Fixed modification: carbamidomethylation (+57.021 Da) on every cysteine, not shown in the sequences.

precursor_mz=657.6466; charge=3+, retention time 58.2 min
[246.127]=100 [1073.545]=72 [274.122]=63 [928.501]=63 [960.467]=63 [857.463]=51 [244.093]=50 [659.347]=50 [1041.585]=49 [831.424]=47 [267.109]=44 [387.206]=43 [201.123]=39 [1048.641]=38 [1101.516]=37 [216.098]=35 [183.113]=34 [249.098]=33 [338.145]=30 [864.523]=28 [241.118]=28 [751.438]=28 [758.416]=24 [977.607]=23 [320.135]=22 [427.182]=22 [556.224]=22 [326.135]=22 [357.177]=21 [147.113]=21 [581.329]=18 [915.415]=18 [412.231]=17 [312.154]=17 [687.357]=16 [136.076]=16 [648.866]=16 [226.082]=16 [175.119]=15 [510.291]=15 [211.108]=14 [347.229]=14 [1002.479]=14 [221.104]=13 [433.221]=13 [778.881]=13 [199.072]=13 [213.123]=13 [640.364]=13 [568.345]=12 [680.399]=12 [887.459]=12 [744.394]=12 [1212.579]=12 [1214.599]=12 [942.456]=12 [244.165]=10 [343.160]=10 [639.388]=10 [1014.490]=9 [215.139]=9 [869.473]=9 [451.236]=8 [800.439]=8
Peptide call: EVDAGGDLISVSHLNDSDK (prob. 0.90)
Elemental formula: C81H131N23O34 | Calculated monoisotopic mass: 1969.9229 Da | Protein's organism: Mus musculus | Order not shown by the fragments: E1-A4, G5-L8, S12-D18
Assigned peaks: 201.123 -> a2, 1101.516 -> y10, 326.135 -> b3-H2O, 147.113 -> y1, 915.415 -> y8, 211.108 -> b2-H2O, 778.881 -> y15++, 1214.599 -> y11, 1014.490 -> y9
Another precursor seems to contribute: EHALLAYTLGVK (2+), giving 267.109 -> b2, 338.145 -> b3, 680.399 -> y6, 751.438 -> y7, 864.523 -> y8, 977.607 -> y9, 1048.641 -> y10

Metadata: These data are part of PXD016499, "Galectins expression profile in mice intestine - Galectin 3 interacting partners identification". The sample was prepared from Mus musculus. Sample details: strain: C57BL/6; material: jejunum enterocytes. The proteins underwent trypsin digestion. Fragmentation: HCD.